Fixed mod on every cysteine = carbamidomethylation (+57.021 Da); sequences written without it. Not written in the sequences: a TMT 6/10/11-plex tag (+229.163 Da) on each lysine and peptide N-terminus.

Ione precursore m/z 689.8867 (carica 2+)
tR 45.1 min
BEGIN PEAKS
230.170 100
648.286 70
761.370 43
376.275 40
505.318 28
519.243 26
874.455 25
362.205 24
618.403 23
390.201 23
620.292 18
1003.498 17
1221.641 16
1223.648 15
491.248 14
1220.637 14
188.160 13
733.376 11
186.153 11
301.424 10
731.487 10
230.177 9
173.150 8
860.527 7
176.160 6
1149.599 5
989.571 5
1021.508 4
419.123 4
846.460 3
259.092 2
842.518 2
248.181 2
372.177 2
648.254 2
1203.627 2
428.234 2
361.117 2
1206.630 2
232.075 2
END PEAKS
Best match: CEELLEK (highly likely); alternatively CEELIEK (less likely)
The sequence fits with Ile and with Leu.
Elemental formula: C54[13C]8H105N11[15N]2O19S | Monoisotopic mass: 1377.7579 Da | Backbone bonds with an ion: 6 of 6 | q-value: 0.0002 | Precursor neutral mass: 1377.759 Da
Annotated peaks (top candidate): intact tag (230.170); EE internal (259.092); a1 (362.205); EEL internal (372.177); y1 (376.275); b1 (390.201); a2 (491.248); y2 (505.318); b2 (519.243); y3 (618.403); a3 (620.292); b3 (648.286); y4 (731.487); a4 (733.376); b4 (761.370); y5-H2O (842.518); a5 (846.460); y5 (860.527); b5 (874.455); y6 (989.571); b6 (1003.498)

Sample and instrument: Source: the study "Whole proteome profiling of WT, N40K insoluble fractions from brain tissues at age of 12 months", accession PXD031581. The sample was sourced from Mus musculus. The sample: run type: fraction series; material: hippocampus; time: 12 months of age; extract: RIPA-insoluble fraction (8 M urea, 2% SDS); tmt mix: wild type and N40K transgenic; fraction: 30. Digestion: trypsin. Instrument used: Q Exactive HF. Fragmentation used: HCD.